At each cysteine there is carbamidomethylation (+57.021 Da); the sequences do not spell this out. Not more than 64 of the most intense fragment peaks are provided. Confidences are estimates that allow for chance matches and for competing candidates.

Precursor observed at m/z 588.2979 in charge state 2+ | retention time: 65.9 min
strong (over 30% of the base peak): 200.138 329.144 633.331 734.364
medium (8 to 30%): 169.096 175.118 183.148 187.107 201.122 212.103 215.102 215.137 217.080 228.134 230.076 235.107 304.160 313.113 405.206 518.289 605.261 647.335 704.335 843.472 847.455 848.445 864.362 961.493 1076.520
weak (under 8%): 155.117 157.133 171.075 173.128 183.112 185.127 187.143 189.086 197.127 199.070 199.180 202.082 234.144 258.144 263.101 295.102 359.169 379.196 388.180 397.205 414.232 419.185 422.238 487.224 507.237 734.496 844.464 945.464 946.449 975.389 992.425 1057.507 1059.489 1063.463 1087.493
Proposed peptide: VDNISELTER
Conf.: 99%
Modifications: none; Molecular formula: C48H82N14O20; Explained intensity: 62%; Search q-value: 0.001; Neutral mass: 1174.581 Da; Order taken from the database: none
Assignments: int. IS-CO 173.128, y1 175.118, int. IS-H2O 183.112, a2 187.107, int. LT-CO 187.143, int. SE-CO 189.086, int. LT-H2O 197.127, int. SE-H2O 199.070, int. NI-CO 200.138, int. IS 201.122, int. DN-CO 202.082, b2 215.102, int. LT 215.137, int. SE 217.080, int. NI 228.134, int. DN 230.076, y2 304.160, b3 329.144, y6-NH3++ 359.169, y3-NH3 388.180, y3 405.206, y4 518.289, y5 647.335, y6 734.364, y7 847.455, y8 961.493, y9-NH3 1059.489, y9 1076.520

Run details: Digestion was done with trypsin. The fragmentation method was HCD, and the measurements were made on Q Exactive.